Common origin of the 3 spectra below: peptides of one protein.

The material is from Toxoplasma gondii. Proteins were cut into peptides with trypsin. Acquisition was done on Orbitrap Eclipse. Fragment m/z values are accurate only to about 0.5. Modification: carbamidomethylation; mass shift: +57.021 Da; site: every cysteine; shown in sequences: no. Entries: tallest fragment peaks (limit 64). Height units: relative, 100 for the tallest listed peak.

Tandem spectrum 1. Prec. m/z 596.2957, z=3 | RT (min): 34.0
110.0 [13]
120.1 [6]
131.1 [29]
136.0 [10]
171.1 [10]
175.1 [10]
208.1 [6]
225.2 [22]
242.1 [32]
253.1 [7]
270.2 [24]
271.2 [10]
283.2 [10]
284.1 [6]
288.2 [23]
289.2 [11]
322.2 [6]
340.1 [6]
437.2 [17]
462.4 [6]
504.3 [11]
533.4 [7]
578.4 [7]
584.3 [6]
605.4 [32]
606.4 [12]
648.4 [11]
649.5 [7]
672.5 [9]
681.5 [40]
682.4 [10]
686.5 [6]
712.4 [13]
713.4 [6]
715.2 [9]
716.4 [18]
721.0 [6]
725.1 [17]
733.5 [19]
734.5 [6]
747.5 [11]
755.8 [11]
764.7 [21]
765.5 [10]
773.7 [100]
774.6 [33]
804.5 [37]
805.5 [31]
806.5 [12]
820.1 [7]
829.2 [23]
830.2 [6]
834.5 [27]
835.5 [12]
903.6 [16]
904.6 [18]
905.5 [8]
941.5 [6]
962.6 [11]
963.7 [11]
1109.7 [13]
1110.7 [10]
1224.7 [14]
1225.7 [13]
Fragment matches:
mz,ion
773.7,y13++
681.5,y11++
605.4,y5
242.1,b2
834.5,y7
288.2,y2
225.2,b2-NH3
733.5,y6
725.1,y12++
1224.7,y10
1109.7,y9
1225.7,y10 isotope
110.0,imm H
835.5,y7 isotope
606.4,y5 isotope
504.3,y4
962.6,y8
175.1,y1
1110.7,y9 isotope
672.5,y11-H2O++
322.2,b3-NH3
734.5,y6 isotope
120.1,imm F
Peptide call: IQPSHDFQTQTSELR (almost certain, 99%)

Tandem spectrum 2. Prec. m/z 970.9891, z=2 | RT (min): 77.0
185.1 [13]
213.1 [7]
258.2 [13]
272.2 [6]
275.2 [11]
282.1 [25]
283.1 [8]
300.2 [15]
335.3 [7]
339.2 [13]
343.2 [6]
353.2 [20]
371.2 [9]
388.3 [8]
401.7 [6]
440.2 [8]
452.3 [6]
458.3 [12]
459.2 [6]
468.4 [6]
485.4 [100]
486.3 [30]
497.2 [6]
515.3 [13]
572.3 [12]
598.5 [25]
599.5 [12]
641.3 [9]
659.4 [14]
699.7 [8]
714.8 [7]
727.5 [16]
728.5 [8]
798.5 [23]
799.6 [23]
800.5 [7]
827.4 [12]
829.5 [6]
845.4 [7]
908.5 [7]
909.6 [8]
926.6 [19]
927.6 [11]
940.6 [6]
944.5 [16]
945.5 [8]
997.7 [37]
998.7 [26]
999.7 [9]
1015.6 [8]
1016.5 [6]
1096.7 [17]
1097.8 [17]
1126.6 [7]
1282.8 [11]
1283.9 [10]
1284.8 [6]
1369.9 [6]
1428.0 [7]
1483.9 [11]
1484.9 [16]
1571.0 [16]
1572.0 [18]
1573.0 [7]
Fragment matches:
mz,ion
485.4,y4
997.7,y9
486.3,y4 isotope
998.7,y9 isotope
598.5,y5
282.1,b3-H2O
798.5,y7
353.2,b4-H2O
926.6,y8
1572.0,y15 isotope
1096.7,y10
944.5,b10
1571.0,y15
727.5,y6
300.2,b3
659.4,b8
185.1,a2
515.3,b6
258.2,y2-NH3
572.3,b7
599.5,y5 isotope
827.4,b9-H2O
458.3,b5
275.2,y2
927.6,y8 isotope
1282.8,y11
1483.9,y14
1283.9,y11 isotope
641.3,b8-H2O
371.2,b4
945.5,b10 isotope
440.2,b5-H2O
1015.6,b11
388.3,y3
728.5,y6 isotope
909.6,y8-NH3
1126.6,b12-NH3
845.4,b9
908.5,y8-H2O
213.1,b2
343.2,a4
1016.5,b11 isotope
272.2,a3
497.2,b6-H2O
1369.9,y12
468.4,y4-NH3
Peptide call: DPSASGGSWVAQAELPLQK (almost certain, 99%)

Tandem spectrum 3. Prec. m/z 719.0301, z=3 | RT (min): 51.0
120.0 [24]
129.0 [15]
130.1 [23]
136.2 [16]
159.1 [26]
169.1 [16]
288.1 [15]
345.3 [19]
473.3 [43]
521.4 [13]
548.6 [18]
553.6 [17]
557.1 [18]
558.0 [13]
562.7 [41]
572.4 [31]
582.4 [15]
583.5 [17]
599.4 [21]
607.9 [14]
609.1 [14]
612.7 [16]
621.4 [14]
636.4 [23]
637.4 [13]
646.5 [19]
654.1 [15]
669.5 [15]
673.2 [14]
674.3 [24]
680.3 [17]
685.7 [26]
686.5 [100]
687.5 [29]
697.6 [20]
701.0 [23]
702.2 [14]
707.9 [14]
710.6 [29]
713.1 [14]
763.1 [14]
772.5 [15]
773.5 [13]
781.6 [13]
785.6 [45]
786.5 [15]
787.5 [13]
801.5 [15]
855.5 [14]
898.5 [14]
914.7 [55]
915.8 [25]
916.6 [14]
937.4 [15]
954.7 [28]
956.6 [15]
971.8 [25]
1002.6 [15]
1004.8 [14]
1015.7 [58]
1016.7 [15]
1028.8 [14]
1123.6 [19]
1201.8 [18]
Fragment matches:
mz,ion
686.5,y6
1015.7,y9
914.7,y8
785.6,y7
473.3,y4
572.4,y5
687.5,y6 isotope
159.1,imm W
915.8,y8 isotope
345.3,y3
1201.8,y10
169.1,a2
786.5,y7 isotope
1016.7,y9 isotope
582.4,b5
669.5,y6-NH3 or a6
621.4,b10++
1028.8,y17++
Peptide call: VPQEKDEQWTEVNVQVAR (almost certain, 99%)

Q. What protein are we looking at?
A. Transmembrane protein (TGME49_289360, S8EWW9).

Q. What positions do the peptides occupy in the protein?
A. IQPSHDFQTQTSELR (214-228), VPQEKDEQWTEVNVQVAR (234-251), DPSASGGSWVAQAELPLQK (316-334).

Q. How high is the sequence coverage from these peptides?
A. The sequence coverage is 52 of 351 residues, equal to 15%.